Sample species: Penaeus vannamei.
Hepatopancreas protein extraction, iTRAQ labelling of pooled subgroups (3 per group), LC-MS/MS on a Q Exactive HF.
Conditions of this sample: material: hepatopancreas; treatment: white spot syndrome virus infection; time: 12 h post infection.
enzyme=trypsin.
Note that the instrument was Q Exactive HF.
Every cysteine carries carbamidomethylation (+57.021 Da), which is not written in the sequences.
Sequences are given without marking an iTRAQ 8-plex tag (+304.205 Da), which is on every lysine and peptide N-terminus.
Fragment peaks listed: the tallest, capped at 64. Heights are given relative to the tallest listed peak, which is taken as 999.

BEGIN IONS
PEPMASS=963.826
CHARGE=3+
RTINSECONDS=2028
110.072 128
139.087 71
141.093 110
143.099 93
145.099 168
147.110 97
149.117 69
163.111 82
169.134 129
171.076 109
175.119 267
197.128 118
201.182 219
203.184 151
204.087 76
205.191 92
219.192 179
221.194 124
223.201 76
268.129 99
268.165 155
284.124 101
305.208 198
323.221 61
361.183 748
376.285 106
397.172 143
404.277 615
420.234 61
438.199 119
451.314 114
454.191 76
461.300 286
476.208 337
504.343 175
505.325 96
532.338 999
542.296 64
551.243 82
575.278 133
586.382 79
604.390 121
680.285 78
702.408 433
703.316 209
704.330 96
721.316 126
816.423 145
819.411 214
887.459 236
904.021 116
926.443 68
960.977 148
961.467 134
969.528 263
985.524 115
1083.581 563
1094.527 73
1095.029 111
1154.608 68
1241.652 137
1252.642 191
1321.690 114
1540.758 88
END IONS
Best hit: VGAP[Oxidation]GPP[Oxidation]GP[Oxidation]P[Oxidation]GPP[Oxidation]GESAPVAIQVDGER [55%]; or VGAP[Oxidation]GP[Oxidation]P[Oxidation]GPP[Oxidation]GPP[Oxidation]GESAPVAIQVDGER [15%]
Too few site-determining ions to place the modification firmly.
Measured neutral mass: 2888.456 Da
Peak assignments, taking the likeliest candidate: 175.12 = y1 | 361.18 = y3 | 476.21 = y4 | 575.28 = y5 | 816.42 = y7 | 887.46 = y8 | 1083.58 = y10 | 542.30 = y10(2+) | 1154.61 = y11 | 1241.65 = y12 | 1540.76 = y15 | 819.41 = y16(2+) | 960.98 = y19(2+) | 1094.53 = y22(2+) | 404.28 = b1 | 461.30 = b2 | 532.34 = b3 | 702.41 = b5 | 969.53 = b8 | 1252.64 = b11 | 376.29 = a1 | 504.34 = a3 | 169.13 = PV-CO internal | 171.08 = P[Oxidation]G internal | 197.13 = PV internal | 268.13 = P[Oxidation]GP internal | 268.17 = APV internal | 284.12 = P[Oxidation]GP[Oxidation] internal | 397.17 = P[Oxidation]GP[Oxidation]P[Oxidation] internal | 438.20 = P[Oxidation]GPP[Oxidation]G internal | 454.19 = P[Oxidation]GP[Oxidation]P[Oxidation]G internal | 551.24 = P[Oxidation]GPP[Oxidation]GP[Oxidation] internal | 1095.03 = y22(2+) M+1